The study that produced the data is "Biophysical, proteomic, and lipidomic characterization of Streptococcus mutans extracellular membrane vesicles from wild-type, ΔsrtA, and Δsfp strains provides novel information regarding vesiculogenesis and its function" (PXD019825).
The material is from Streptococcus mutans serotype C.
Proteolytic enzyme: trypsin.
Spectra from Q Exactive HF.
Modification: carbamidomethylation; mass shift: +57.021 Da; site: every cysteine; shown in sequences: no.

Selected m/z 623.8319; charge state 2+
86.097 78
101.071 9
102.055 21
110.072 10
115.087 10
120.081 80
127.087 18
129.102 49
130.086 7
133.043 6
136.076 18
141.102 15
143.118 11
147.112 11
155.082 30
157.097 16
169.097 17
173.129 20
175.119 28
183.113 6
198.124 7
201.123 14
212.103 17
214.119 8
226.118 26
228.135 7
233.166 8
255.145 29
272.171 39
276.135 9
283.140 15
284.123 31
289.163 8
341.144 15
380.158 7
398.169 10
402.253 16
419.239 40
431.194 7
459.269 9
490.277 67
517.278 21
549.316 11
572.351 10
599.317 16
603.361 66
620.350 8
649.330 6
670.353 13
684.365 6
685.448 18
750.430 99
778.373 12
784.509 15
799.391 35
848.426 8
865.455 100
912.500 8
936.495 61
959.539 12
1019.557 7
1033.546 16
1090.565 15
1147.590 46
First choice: VGGPADFLAFPR
Estimated probability: 99%
Other possibilities: nothing close
Formula: C59H87N15O15; Monoisotopic mass: 1245.6506 Da; Intensity explained: 72%; Bonds covered: 11 of 11; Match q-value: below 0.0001; From protein: UDP-N-acetylenolpyruvoylglucosamine reductase (murB, Q8DUF8); Residues: 29-40; Species: Streptococcus mutans; Measured neutral mass: 1245.649 Da
Interpreted peaks: imm L/I (86.097), imm F (120.081), internal-GP-CO (127.087), a2 (129.102), internal-PA-CO (141.102), internal-GP (155.082), b2 (157.097), internal-PA (169.097), y1 (175.119), internal-GGP (212.103), b3 (214.119), internal-GPA (226.118), y2-NH3 (255.145), y2 (272.171), internal-GGPA (283.140), internal-PAD (284.123), internal-GPAD (341.144), y3 (419.239), internal-PADF (431.194), y4 (490.277), y9 2+ (517.278), y5 (603.361), y6 (750.430), y7-NH3 (848.426), y7 (865.455), y8 (936.495), y9 (1033.546), y10 (1090.565), y11 (1147.590)